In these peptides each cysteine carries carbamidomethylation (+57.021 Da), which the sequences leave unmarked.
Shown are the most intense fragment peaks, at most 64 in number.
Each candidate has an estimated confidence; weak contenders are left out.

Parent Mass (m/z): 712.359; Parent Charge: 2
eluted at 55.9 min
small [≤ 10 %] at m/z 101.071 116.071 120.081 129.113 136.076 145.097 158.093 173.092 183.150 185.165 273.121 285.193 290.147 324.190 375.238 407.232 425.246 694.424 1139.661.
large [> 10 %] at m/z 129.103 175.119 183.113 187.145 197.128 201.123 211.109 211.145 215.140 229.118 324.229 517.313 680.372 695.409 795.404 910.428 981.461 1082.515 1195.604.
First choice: EVITADDYAASLR
Match confidence: almost certain
PTMs: none | Elemental formula: C61H98N16O23 | Monoisotopic mass: 1422.6991 Da | Intensity explained: 80% | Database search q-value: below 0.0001 | Neutral mass: 1422.703 Da
Peak assignments: y_1 175.119 | y_3 375.238 | y_5 517.313 | y_6 680.372 | y_7 795.404 | y_8 910.428 | y_9 981.461 | y_10 1082.515 | y_11 1195.604 | b_2 229.118 | y_1-NH3 158.093 | b_2-H2O 211.109 | b_3-H2O 324.190 | b_4-H2O 425.246 | a_2 201.123 | internal TA-CO 145.097 | internal TA 173.092 | internal IT-CO 187.145 | internal IT-H2O 197.128 | internal IT 215.140 | imm R 129.113 | imm Y 136.076

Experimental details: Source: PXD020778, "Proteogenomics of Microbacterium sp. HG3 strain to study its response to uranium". The sample comes from Microbacterium sp. Recorded for this sample: strain: HG3. Proteins were proteolysed with trypsin. These spectra were measured on Q Exactive HF.